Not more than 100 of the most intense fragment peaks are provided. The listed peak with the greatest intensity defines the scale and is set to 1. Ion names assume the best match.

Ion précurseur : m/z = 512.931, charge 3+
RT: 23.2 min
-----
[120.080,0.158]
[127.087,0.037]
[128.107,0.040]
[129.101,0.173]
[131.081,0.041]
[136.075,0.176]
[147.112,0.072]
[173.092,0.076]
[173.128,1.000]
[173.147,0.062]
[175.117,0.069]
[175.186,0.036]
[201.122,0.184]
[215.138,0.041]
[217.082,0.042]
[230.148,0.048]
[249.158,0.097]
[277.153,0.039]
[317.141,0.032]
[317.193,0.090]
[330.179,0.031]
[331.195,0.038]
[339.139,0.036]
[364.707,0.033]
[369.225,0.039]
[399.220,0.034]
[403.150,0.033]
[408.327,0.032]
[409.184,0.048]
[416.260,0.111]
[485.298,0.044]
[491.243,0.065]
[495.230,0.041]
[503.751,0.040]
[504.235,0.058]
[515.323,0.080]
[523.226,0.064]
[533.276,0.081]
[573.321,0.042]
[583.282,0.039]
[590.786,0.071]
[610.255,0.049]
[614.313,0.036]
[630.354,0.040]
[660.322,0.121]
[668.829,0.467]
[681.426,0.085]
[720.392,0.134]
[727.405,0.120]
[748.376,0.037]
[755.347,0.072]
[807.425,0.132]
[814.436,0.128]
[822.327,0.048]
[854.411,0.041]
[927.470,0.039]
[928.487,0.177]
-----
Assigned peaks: {"175.12": "y1 +R", "317.19": "y3 +AA", "416.26": "y4 +V", "515.32": "y5 +V", "630.35": "y6 +D", "727.41": "y7 +P", "814.44": "y8 +S", "928.49": "y9 +N", "533.28": "y10++ +H", "590.79": "y11++ +D", "668.83": "y13++ +GV", "201.12": "b2 +SI", "660.32": "y13-NH3++", "173.13": "a2", "230.15": "a3", "339.14": "int. HNS", "409.18": "int. GVDH"}
Best match: SIGVDHNSPDVVAAR
ID confidence: firm
Modified residues: none | Formula: C64H105N21O23 | Bond coverage: 11 of 14 | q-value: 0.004 | Stretches of unproven order: S1-I2, G3-V4

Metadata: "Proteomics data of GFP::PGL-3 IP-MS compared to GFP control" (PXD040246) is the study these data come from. Organism of origin: Caenorhabditis elegans. Immunoprecipitation-mass spectrometry was used to identify protein components of PGL granules in heat-stressed Caenorhabditis elegans embryos. GFP::PGL-3 was pulled down with GFP-Trap beads from extracts of embryos grown at 26 °C and compared with a GFP-only control pull-down. Sample conditions: material: embryos; treatment: heat stress (26 °C); extract: GFP-Trap immunoprecipitation. Digested with trypsin. Instrument: Orbitrap Exploris 480, HCD.